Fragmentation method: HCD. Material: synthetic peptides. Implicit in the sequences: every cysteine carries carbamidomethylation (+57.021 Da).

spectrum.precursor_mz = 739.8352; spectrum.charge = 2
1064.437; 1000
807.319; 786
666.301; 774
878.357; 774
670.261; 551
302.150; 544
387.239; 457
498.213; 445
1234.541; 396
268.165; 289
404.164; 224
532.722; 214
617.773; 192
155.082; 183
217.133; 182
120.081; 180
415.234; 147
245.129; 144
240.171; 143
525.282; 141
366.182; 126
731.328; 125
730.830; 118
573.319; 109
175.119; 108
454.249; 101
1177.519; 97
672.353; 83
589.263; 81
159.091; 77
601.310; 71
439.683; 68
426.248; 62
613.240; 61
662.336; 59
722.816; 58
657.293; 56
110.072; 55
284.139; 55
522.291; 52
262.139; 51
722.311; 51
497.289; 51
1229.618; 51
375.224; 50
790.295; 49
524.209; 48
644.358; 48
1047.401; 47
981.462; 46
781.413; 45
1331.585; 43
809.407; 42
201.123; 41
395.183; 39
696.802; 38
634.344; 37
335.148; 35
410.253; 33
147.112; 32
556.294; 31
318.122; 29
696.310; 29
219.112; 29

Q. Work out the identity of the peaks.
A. y1 175.119, y2 335.148, y3 498.213, y4 613.240, y5 670.261, y6 807.319, y6 2+ 404.164, y7 878.357, y7 2+ 439.683, y8 1064.437, y8 2+ 532.722, y9 1177.519, y9 2+ 589.263, y10 1234.541, y10 2+ 617.773, y11 1331.585, y11 2+ 666.301, b2 245.129, b3 302.150, b4 415.234, b5 601.310, b6 672.353, b7 809.407, b9 981.462, y2-NH3 318.122, y6-NH3 790.295, y8-NH3 1047.401, y8-NH3 2+ 524.209, y11-H2O 2+ 657.293, b3-H2O 284.139, a2 217.133, a4 387.239, a5 573.319, a6 644.358, a7 781.413, precursor-H2O 2+ 730.830, precursor-NH3 2+ 731.328, internal-PG 155.082, internal-PGI 268.165, internal-WAH 395.183, internal-PGIWA 525.282, internal-PGIWAH 662.336, H immonium 110.072, F immonium 120.081, W immonium 159.091

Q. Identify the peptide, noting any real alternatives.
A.
1) FPGIWAHGDYCR, probability 99%

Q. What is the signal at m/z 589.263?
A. At m/z 589.263: y9 2+, corresponding to the last 9 residues (IWAHGDYCR), charge 2+.

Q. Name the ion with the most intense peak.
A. m/z 1064.437 is due to y8, that is, the last 8 residues (WAHGDYCR), charge 1+.

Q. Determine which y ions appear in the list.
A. y1, y2, y3, y4, y5, y6, y7, y8, y9, y10 and y11.